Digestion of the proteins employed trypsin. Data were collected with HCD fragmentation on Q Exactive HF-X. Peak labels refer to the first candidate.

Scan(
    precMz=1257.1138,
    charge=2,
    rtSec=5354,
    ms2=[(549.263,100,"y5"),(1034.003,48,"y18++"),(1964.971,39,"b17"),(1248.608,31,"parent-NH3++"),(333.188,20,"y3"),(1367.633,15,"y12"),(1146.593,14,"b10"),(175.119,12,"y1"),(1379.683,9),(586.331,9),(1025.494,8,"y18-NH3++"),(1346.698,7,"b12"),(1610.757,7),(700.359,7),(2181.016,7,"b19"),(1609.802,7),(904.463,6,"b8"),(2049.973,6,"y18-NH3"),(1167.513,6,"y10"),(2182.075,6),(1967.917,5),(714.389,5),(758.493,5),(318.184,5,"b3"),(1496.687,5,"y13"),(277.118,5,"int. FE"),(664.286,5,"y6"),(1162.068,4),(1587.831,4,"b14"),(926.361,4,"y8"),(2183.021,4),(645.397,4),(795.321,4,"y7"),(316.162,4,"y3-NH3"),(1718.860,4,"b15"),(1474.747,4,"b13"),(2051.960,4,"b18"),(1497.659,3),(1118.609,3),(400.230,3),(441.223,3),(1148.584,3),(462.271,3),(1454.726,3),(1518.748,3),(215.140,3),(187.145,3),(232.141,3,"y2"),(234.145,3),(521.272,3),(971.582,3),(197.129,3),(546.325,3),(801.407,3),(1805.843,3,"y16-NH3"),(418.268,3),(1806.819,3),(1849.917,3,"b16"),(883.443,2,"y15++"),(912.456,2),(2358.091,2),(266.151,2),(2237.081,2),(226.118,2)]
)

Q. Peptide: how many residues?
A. Its length is 22 residues.

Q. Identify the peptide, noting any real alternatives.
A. GIFEPFGRIESIQLMMDSETGR, 99%

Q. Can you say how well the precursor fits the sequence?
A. The mass error is +1.6 ppm, as the calculated m/z is 1257.1118.

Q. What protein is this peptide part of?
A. RNA-binding protein 39 (Rbm39, Q8VH51), residues 268 to 289.